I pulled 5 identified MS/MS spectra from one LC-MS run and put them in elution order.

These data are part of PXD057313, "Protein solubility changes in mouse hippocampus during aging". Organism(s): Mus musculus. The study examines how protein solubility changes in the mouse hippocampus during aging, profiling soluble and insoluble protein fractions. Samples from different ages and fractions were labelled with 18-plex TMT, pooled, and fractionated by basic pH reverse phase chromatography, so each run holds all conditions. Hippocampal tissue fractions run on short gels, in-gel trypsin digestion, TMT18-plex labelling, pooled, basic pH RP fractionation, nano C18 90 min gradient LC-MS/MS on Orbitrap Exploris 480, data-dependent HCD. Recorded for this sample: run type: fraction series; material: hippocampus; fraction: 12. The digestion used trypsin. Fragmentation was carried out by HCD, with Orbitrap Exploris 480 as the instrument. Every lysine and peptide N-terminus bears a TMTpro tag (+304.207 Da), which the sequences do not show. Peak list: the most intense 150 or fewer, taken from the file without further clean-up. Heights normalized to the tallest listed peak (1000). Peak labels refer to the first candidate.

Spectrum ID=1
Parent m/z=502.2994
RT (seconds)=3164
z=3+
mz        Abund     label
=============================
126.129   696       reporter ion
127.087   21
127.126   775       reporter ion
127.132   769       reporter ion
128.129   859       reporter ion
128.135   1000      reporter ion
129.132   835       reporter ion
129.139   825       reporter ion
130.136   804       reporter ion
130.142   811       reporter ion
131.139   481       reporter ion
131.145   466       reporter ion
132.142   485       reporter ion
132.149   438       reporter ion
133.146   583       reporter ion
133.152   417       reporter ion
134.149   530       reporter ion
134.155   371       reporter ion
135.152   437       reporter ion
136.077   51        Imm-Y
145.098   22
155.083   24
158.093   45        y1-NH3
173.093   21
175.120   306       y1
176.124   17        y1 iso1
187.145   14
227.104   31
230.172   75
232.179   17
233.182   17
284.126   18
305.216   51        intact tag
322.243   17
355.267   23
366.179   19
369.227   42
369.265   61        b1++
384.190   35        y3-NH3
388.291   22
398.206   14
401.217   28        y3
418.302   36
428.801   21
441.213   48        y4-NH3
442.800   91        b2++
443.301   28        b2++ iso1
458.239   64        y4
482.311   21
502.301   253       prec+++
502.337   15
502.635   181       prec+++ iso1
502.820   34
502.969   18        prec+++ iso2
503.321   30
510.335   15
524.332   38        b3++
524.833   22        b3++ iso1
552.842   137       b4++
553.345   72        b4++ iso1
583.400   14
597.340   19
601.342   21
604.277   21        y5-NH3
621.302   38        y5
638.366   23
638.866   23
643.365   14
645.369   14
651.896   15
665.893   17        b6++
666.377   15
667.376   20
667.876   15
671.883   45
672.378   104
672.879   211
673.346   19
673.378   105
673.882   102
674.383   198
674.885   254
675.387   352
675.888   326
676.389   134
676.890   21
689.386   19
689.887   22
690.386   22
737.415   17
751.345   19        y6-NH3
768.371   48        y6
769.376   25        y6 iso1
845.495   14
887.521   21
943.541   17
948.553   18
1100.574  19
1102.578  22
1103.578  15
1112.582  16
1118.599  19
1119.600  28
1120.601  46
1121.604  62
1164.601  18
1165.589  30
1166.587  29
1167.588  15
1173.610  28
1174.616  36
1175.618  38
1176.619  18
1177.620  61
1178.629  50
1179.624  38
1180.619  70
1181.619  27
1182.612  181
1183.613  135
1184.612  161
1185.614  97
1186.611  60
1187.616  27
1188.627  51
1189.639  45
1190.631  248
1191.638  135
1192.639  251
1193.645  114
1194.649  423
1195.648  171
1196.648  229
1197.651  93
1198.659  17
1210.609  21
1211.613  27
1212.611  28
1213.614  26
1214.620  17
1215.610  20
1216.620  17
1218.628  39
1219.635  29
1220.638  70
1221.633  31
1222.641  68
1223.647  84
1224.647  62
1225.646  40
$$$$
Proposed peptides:
#1 KFYGPER (0.95)
Modifications: only the fixed ones; Precursor neutral mass: 1503.876 Da

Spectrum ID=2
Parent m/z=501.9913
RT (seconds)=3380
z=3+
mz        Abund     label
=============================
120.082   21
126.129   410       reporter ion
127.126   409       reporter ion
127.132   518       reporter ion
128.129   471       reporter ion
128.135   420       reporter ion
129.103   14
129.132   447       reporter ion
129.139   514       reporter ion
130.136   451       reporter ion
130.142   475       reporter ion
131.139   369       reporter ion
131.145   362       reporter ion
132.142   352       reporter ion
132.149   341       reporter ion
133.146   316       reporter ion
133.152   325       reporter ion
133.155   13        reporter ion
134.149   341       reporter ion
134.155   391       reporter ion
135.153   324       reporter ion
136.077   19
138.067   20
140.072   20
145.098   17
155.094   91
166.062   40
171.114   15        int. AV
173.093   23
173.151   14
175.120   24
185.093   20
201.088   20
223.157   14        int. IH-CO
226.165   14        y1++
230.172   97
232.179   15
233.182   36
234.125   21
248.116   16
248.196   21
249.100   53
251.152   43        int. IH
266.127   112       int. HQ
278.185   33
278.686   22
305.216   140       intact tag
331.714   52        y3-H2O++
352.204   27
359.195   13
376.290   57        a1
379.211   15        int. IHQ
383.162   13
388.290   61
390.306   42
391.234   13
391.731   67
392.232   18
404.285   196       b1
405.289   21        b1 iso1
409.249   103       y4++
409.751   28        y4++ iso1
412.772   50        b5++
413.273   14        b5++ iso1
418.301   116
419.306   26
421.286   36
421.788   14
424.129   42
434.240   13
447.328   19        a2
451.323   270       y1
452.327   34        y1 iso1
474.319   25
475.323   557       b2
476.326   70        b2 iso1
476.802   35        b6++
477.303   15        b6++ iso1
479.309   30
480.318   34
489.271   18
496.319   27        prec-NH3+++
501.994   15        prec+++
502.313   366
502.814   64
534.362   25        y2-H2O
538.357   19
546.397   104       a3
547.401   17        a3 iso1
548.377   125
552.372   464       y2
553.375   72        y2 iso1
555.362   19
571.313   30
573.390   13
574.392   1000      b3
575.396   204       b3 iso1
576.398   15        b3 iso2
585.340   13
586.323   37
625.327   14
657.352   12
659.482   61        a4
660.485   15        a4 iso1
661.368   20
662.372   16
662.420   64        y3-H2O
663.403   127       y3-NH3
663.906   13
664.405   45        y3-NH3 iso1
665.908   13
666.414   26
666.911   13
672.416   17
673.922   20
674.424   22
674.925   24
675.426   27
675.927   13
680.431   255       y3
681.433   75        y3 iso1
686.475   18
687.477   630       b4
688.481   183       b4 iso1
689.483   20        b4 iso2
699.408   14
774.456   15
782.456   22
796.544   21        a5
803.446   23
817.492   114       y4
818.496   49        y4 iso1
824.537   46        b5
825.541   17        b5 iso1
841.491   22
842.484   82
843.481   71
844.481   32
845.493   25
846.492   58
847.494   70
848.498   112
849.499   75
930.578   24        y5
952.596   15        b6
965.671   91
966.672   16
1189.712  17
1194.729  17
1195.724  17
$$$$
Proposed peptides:
#1 VAVIHQTK (0.99)
Modifications: only the fixed ones; Precursor neutral mass: 1502.952 Da

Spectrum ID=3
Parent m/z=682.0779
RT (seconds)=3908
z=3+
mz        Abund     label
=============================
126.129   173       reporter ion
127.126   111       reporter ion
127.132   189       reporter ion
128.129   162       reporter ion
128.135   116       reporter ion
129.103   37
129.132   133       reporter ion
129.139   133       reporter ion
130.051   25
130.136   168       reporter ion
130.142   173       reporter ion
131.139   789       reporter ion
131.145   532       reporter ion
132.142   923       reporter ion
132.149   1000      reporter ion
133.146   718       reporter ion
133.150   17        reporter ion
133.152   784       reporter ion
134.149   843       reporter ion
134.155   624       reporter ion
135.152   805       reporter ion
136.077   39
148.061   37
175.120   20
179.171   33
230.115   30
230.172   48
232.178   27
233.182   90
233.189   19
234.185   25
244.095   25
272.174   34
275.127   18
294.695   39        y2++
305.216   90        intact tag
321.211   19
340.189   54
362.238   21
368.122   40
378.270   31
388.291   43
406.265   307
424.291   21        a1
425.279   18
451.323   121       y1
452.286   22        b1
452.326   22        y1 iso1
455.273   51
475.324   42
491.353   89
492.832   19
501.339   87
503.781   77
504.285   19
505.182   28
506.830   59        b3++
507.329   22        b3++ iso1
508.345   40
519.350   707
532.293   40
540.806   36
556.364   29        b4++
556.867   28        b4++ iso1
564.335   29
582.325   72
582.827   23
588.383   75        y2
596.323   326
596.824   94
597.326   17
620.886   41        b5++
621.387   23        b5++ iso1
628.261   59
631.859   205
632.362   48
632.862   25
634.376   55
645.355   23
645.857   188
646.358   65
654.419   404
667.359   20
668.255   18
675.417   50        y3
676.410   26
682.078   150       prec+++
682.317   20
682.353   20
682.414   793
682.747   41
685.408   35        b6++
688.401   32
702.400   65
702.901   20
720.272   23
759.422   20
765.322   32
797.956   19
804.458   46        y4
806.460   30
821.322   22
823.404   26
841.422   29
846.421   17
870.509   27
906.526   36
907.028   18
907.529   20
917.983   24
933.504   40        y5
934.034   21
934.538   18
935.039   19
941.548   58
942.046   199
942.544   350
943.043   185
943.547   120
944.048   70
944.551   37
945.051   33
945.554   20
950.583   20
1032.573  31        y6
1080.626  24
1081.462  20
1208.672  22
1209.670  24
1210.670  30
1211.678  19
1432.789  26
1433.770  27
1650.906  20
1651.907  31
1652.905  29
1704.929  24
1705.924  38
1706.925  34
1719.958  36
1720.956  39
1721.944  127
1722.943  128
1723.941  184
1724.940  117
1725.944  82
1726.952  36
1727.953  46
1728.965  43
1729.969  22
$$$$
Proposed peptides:
#1 FKQVEESHK (0.90)
Modifications: only the fixed ones; Precursor neutral mass: 2043.212 Da

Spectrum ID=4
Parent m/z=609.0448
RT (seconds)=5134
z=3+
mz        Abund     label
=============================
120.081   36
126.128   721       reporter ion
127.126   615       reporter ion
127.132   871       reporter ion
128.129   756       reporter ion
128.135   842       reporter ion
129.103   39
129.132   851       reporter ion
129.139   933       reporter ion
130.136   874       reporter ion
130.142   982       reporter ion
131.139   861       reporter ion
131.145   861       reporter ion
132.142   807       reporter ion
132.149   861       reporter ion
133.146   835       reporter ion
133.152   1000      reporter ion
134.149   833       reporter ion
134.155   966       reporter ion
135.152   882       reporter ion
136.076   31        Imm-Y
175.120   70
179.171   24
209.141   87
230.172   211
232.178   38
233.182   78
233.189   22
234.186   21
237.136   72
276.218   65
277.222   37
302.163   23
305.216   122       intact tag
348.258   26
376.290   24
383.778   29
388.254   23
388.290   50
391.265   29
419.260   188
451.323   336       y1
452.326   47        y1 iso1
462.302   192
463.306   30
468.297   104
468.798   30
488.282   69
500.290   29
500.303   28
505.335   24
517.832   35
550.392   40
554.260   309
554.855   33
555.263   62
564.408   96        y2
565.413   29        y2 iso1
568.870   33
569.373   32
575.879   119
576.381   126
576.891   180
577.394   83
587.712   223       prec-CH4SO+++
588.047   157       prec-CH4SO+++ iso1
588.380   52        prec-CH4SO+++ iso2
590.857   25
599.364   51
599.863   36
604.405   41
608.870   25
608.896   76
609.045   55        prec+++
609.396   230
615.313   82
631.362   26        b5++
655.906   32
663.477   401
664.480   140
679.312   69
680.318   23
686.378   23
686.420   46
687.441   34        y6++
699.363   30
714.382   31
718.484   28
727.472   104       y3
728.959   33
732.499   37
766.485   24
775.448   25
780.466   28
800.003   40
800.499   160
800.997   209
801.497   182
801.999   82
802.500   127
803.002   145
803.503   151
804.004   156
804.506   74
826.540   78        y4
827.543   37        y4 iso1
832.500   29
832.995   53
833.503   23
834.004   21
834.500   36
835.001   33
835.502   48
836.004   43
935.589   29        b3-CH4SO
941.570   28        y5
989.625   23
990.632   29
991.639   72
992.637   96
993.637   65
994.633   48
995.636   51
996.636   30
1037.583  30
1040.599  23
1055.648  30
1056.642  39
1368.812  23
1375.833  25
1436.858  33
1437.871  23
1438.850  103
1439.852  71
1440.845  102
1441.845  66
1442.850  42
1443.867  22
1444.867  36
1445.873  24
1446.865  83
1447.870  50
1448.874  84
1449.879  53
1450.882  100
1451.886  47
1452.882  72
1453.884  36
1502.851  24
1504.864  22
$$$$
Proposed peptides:
#1 M(+15.99)KDVYLK (0.90)
Modifications: oxidation on M1; Precursor neutral mass: 1824.113 Da

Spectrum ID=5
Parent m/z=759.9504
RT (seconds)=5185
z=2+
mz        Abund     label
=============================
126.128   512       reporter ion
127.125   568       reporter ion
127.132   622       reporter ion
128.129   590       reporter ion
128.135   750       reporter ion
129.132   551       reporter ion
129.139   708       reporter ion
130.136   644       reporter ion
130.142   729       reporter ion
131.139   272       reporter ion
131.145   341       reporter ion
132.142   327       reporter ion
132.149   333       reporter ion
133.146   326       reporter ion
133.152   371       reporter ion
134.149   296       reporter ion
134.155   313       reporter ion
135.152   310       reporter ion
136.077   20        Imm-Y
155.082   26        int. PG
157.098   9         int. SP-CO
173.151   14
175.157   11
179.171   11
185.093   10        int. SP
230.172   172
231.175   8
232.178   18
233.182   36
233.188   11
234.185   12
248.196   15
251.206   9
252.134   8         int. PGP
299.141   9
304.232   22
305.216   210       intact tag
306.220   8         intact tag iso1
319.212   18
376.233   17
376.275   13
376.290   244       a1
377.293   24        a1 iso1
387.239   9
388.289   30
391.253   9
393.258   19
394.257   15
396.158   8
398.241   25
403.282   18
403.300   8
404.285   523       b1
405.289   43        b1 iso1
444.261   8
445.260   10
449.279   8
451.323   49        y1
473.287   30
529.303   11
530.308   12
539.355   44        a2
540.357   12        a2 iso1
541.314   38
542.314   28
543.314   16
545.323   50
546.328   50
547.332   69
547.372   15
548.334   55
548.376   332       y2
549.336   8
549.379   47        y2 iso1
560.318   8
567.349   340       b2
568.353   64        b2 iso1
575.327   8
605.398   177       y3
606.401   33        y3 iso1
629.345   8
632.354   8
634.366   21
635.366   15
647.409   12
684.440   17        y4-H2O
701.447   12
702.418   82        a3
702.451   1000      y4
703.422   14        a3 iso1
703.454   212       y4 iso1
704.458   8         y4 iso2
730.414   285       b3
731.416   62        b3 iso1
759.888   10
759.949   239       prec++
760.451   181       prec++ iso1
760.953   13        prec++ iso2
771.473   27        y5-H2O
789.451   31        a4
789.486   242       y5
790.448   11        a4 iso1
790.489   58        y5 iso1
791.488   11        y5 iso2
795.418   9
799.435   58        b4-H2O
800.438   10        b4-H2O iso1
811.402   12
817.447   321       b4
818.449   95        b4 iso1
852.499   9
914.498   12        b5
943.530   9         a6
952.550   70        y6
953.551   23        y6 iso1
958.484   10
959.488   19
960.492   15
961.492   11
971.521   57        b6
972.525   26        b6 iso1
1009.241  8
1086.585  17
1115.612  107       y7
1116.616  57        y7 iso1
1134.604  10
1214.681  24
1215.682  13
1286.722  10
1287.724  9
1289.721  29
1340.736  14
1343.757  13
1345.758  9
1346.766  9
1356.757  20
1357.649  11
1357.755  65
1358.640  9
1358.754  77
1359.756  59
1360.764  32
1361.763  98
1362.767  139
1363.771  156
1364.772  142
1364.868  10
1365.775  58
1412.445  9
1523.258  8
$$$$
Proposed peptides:
#1 VYYSPGPK (0.99)
Modifications: only the fixed ones; Precursor neutral mass: 1517.886 Da